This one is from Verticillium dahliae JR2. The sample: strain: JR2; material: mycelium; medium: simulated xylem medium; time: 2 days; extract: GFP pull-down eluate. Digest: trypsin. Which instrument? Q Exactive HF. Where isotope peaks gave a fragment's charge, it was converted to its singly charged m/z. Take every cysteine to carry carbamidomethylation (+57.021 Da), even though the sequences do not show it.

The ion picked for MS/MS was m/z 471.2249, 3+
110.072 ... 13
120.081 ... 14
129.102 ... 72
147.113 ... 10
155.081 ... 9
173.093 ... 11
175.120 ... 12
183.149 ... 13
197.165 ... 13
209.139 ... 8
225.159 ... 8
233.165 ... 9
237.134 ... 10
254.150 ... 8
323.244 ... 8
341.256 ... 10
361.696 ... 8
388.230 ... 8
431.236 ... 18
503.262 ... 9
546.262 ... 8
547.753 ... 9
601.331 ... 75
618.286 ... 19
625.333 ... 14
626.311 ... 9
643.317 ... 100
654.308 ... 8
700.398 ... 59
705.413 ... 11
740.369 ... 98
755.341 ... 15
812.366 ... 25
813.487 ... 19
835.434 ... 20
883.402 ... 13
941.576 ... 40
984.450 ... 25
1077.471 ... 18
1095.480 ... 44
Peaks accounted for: 110.07 (immonium H), 173.09 (a(2)), 175.12 (y(1)), 388.23 (y(3)), 503.26 (y(4)), 547.75 (y(10)-H2O^2+), 618.29 (y(5)), 755.34 (y(6)), 812.37 (y(7)), 883.40 (y(8)), 984.45 (y(9)), 1095.48 (y(10)-NH3)
Candidates: {"EAVQTAGHDDNVR": "99%"}
Mods: none
Molecular formula: C56H90N20O23
Protein: Uncharacterized protein (BJF96_g3404, A0A2J8FMB7)
Position in protein: 242-254
Neutral mass: 1410.653 Da
Residues whose order the peaks leave open: E1-Q4, N11-V12